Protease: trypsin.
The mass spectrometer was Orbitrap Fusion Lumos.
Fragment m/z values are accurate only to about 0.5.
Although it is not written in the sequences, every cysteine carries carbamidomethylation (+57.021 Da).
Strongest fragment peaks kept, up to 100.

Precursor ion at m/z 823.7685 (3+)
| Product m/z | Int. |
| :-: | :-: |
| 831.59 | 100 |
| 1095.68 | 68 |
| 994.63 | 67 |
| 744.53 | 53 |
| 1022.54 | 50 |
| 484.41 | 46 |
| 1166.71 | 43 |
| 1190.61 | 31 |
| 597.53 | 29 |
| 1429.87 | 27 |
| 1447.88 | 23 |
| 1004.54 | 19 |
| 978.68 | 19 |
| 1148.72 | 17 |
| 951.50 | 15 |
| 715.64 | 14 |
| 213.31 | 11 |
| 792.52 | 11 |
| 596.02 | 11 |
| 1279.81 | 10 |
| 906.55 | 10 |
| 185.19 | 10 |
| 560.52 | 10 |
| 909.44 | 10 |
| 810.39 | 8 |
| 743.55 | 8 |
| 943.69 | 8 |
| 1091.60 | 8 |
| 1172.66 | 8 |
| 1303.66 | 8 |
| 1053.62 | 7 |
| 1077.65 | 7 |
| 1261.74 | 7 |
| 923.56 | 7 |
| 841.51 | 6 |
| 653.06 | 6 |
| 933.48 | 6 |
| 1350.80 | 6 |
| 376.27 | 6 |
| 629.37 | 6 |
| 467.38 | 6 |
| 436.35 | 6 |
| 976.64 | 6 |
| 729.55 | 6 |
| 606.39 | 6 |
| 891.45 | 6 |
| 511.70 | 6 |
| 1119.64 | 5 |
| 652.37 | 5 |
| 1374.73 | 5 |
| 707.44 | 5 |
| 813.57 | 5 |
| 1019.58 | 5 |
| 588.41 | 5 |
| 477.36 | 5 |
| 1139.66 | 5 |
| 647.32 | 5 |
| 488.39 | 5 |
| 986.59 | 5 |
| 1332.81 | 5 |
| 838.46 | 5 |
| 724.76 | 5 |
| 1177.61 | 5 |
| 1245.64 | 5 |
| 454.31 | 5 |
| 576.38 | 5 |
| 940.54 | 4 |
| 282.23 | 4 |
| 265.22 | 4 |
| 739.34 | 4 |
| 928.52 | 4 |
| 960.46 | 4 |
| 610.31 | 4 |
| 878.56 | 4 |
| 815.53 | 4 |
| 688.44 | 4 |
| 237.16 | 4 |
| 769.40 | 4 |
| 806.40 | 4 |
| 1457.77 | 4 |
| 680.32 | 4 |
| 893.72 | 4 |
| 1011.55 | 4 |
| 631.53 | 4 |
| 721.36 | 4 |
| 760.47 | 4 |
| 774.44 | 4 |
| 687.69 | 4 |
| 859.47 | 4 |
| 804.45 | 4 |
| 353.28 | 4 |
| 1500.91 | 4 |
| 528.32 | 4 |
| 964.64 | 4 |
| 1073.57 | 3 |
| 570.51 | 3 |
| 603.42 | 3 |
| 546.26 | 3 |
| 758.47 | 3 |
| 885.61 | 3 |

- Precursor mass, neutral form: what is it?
  That works out to 2468.284 Da: (m/z − 1.00728) × 3.

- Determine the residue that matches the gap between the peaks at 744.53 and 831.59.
  The gap is 87.06, which matches serine (S), residue mass 87.03.

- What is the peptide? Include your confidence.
  IVYTETDEAPALATYSFLPIVR (prob. 0.99)

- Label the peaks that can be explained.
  {"y7": 831.59, "y9": 1095.68, "y8": 994.63, "y6": 744.53, "b9": 1022.54, "y4": 484.41, "y10": 1166.71, "b11": 1190.61, "y5": 597.53, "y13-H2O": 1429.87, "y13": 1447.88, "b9-H2O": 1004.54, "b8": 951.50, "y13-H2O²⁺": 715.64, "b2": 213.31, "b11²⁺": 596.02, "y11": 1279.81, "a2": 185.19, "b10²⁺": 560.52, "b12": 1303.66, "y9-H2O": 1077.65, "b8-H2O": 933.48, "y12": 1350.80, "b3": 376.27, "y4-NH3": 467.38, "y8-H2O": 976.64, "b5": 606.39, "b10": 1119.64, "b12²⁺": 652.37, "b13": 1374.73, "b6": 707.44, "y7-H2O": 813.57, "b5-H2O": 588.41, "b4": 477.36, "y12-H2O": 1332.81, "b14-H2O": 1457.77, "b7-H2O": 804.45, "y14-H2O": 1500.91}